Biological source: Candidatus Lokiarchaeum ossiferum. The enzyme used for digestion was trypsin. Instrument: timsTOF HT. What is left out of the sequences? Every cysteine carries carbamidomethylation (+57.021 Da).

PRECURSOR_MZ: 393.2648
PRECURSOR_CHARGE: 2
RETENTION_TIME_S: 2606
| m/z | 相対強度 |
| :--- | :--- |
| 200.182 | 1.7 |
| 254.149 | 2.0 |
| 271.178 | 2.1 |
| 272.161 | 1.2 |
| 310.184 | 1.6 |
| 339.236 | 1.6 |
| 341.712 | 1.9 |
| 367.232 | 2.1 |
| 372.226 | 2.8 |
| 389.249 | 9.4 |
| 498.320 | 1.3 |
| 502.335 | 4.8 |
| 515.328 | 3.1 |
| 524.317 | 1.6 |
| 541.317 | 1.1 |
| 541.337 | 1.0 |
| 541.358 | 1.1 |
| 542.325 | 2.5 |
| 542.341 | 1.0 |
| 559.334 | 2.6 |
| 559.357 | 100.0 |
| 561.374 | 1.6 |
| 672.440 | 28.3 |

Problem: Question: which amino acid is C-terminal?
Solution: Residue: arginine (R).

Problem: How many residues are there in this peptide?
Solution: Residue count: 7.

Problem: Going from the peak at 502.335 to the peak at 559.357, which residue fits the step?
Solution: With a residue mass of 57.021, glycine (G) matches the gap of 57.022.

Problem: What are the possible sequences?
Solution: LIGLTLR
Probability correct: 99%

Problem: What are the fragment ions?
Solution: int(GLT-H2O) = 254.149, y2-NH3 = 271.178, int(GLT) = 272.161, y3-NH3 = 372.226, y3 = 389.249, y4 = 502.335, y5-NH3 = 542.325, y5 = 559.357, y6 = 672.440

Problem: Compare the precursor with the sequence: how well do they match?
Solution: Expected m/z 393.2658; deviation -2.6 ppm.

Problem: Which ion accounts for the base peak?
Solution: Peak at m/z 559.357, assigned y5: the last 5 residues (GLTLR), charge 1+.

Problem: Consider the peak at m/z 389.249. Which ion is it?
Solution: It is y3 at m/z 389.249: the last 3 residues (TLR), charge 1+.

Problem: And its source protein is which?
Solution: Glutamyl-tRNA(Gln) amidotransferase subunit E (gatE, A0ABY6HRA0), residues 217 to 223; it is shared, with other genes numbering 1.